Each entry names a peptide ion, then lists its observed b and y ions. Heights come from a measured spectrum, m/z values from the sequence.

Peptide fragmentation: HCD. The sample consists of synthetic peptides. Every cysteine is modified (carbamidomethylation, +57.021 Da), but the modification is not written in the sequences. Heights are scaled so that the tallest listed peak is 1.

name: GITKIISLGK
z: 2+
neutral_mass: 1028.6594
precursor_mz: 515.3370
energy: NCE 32
mz: [630.419,859.561,430.284,517.334,204.134,404.250,758.513,171.113,147.113,513.340,317.218,379.760,713.456,272.160,626.424,400.255,486.826,826.540,883.561]
I: [1.000,0.760,0.660,0.590,0.580,0.480,0.400,0.330,0.290,0.280,0.200,0.190,0.160,0.150,0.120,0.080,0.060,0.050,0.050]
annotation: ["y6","y8","y8^2","y5","y2","y4","y7","b2","y1","b5","y3","y7^2","b7","b3","b6","b4","y9^2","b8","b9"]

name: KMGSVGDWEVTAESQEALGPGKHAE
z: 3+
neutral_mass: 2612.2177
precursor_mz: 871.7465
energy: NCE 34
mz: [695.347,356.156,638.326,990.435,808.431,879.468,1089.503,675.313,861.392,219.098,1008.511,148.060,503.265,595.779,1223.601,348.177,484.251,495.721,560.286,1190.551,260.143,319.666,541.273,545.255,612.304,712.344,867.886,1261.588,404.196,404.719,440.238,631.298,695.819,762.868,1136.569,1352.644,1390.631,1423.681,317.164,676.826,739.335,803.364,1524.729]
I: [1.000,0.641,0.539,0.462,0.359,0.333,0.308,0.256,0.231,0.154,0.154,0.128,0.128,0.128,0.128,0.103,0.103,0.103,0.103,0.103,0.077,0.077,0.077,0.077,0.077,0.077,0.077,0.077,0.051,0.051,0.051,0.051,0.051,0.051,0.051,0.051,0.051,0.051,0.026,0.026,0.026,0.026,0.026]
annotation: ["y7","y3","y6","b9","y8","y9","b10","b7","b8","y2","y10","y1","b5","b11^2","y12","y7^2","y4","b9^2","b6","b11","b2","y6^2","y5","b10^2","y12^2","y14^2","b16^2","b12","b4","y8^2","y9^2","b12^2","b13^2","y15^2","y11","y13","b13","y14","b3","y13^2","b14^2","b15^2","y15"]

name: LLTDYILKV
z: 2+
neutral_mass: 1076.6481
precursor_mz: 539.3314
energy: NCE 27
mz: [851.487,227.175,964.571,246.181,606.313,750.440,635.413,359.265,719.397,832.482,328.223,426.247,472.349,118.086,443.250,480.792,482.789]
I: [1.000,0.320,0.170,0.120,0.120,0.090,0.080,0.070,0.060,0.040,0.030,0.030,0.030,0.020,0.020,0.020,0.010]
annotation: ["y7","b2","y8","y2","b5","y6","y5","y3","b6","b7","b3","y7^2","y4","y1","b4","b8^2","y8^2"]